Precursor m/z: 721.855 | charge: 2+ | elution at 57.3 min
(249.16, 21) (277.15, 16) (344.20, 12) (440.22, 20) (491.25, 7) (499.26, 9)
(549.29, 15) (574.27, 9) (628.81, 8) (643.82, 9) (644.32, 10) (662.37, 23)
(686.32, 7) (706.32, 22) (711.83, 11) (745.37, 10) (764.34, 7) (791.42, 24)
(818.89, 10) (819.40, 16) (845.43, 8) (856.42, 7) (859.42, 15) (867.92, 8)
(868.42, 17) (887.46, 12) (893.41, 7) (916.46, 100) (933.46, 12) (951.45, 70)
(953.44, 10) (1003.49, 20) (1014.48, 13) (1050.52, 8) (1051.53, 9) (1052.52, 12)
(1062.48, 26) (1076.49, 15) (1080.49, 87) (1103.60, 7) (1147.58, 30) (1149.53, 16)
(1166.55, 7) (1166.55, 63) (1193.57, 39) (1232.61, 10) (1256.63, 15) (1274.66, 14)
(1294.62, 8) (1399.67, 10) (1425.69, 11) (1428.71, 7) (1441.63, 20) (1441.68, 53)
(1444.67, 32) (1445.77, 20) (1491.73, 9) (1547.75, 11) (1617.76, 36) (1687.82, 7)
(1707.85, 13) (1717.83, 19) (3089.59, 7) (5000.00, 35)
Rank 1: YIYSPIC(cam)EIER (prob. 65%); else YIYSPIC(cam)ELER (prob. 35%)
Peak annotations under the best match:
  249.16 a2
  277.15 b2
  440.22 b3
  706.32 y5
  819.40 y6
  916.46 y7
  1003.49 y8
  1149.53 y9-NH3
  1166.55 y9

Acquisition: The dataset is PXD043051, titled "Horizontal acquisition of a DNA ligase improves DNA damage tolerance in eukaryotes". This sample is of Adineta vaga origin. Enzymatic digestion was performed using trypsin. MS instrument: timsTOF Pro.